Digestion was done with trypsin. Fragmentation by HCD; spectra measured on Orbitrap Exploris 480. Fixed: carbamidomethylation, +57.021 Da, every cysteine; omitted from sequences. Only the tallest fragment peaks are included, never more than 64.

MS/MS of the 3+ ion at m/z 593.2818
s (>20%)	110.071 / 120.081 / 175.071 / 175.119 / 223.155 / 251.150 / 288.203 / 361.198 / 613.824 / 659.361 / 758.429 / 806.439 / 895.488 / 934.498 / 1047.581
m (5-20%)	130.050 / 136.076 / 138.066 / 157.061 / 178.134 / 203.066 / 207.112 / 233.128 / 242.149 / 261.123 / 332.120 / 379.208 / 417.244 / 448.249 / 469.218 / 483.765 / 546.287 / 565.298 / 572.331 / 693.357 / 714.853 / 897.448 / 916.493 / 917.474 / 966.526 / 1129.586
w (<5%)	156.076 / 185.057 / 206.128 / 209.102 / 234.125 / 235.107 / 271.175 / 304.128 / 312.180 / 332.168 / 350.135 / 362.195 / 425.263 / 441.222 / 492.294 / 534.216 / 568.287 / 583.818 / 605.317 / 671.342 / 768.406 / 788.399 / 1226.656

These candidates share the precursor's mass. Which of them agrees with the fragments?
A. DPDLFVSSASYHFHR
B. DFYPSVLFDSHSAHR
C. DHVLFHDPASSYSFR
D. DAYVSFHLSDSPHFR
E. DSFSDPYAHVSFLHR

Result: E, DSFSDPYAHVSFLHR.

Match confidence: confident
Peaks accounted for: {"imm. H": 110.071, "imm. F": 120.081, "imm. Y": 136.076, "a2": 175.071, "y1": 175.119, "b2-18": 185.057, "b2": 203.066, "internal SF-28": 207.112, "internal AH": 209.102, "internal LH-28": 223.155, "internal PY-28": 233.128, "internal SF": 235.107, "internal LH": 251.150, "internal PY": 261.123, "y2": 312.180, "b3": 350.135, "y3": 425.263, "y7^2+": 448.249, "internal PYAH": 469.218, "y8^2+": 483.765, "y9^2+": 565.298, "internal PYAHV": 568.287, "y4": 572.331, "y10-17^2+": 605.317, "y10^2+": 613.824, "y5": 659.361, "y11^2+": 671.342, "y12^2+": 714.853, "y6": 758.429, "y7": 895.488, "y8": 966.526, "y9": 1129.586}